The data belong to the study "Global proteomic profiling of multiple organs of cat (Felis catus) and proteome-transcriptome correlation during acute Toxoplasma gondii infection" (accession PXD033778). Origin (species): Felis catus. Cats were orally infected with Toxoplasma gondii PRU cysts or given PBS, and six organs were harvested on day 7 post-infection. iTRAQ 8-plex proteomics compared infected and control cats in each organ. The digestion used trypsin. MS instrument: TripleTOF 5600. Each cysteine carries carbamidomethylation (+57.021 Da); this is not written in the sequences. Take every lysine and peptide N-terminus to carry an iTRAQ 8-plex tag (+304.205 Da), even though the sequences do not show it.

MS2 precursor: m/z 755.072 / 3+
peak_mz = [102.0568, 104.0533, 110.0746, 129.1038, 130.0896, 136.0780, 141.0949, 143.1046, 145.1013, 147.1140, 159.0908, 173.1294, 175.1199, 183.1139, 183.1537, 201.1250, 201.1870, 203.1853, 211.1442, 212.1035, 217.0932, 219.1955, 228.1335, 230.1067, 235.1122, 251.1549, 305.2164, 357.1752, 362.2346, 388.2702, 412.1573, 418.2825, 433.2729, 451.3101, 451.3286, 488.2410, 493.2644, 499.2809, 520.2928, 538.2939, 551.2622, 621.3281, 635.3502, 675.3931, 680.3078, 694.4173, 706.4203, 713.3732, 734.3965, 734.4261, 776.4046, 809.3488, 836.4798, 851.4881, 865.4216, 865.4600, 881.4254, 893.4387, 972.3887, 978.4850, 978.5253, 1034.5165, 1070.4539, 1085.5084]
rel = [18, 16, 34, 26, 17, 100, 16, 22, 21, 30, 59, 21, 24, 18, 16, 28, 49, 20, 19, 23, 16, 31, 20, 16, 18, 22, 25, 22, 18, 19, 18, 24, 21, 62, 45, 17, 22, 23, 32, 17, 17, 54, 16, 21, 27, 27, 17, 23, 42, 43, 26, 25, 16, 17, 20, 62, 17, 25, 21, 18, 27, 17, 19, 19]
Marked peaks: y1+ +K (451.3101); y3+ +NE (694.4173); b1+ +G (362.2346); b2+ +A (433.2729); b4+ +MG (621.3281); b5+ +I (734.4261); b6+ +M (865.4600); b7+ +L (978.5253); a5+ (706.4203); Imm-E (102.0568); Imm-M (104.0533); Imm-Y (136.0780)
Putative peptide: GAMGIMLVYDITNEK, 0.98
Formula: C86[13C]14H167N23[15N]2O29S2; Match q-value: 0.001; Residues whose order the peaks leave open: M3-G4, V8-T12, N13-E14